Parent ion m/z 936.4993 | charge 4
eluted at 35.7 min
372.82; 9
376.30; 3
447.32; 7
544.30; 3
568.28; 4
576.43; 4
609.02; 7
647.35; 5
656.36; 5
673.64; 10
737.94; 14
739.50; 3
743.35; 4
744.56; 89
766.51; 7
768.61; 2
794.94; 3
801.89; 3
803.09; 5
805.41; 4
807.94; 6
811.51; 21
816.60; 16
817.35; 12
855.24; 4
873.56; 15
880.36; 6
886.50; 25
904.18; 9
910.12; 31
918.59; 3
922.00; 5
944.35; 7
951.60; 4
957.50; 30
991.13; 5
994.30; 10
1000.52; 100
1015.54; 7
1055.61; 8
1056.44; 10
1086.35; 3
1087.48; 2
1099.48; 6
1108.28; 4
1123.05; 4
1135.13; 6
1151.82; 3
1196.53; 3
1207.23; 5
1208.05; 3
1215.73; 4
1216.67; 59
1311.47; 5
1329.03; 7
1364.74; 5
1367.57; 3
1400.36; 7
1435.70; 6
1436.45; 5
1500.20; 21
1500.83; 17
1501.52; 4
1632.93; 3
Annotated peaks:
372.82 y(5)++
376.30 y(1)+
447.32 y(2)+
576.43 y(3)+
609.02 b(8)++
647.35 y(4)+
656.36 y(11)++
673.64 b(9)++
737.94 b(10)++
744.56 y(5)+
766.51 b(11)++
811.51 b(17)+++
873.56 y(6)+
886.50 b(19)+++ or y(21)+++
910.12 b(20)+++
957.50 b(22)+++
1000.52 b(23)+++
1015.54 y(8)+
1056.44 y(16)++
1135.13 y(18)++
1216.67 b(8)+ or b(17)++
1364.74 b(20)++
1400.36 b(21)++
1435.70 b(22)++
1500.20 b(23)++
1632.93 b(12)+
Peptide call: [TMT6plex]-K[TMT6plex]AEGAATEEEGTPK[TMT6plex]ESEPQAAAEPAEAK[TMT6plex]
Posterior probability: 99%
Other possibilities: none
Mass error: -1.0 ppm | Matched intensity: 72% | Backbone bonds with an ion: 14 of 27 | Precursor neutral mass: 3741.968 Da | Residues whose order the peaks leave open: K1-E8, P13-E17, P18-A20

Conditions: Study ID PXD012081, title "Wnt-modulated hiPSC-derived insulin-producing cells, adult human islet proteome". Sample origin: Homo sapiens. Conditions of this sample: run type: fraction series; material: hiPSC-derived pancreatic endocrine cells and adult pancreatic islets (mixed in TMT pool); extract: basic pH reversed-phase peptide fraction. Digest: trypsin. Peptides were fragmented with CID and the spectra were recorded on Orbitrap Fusion. Expect fragment mass errors of up to 0.5 m/z.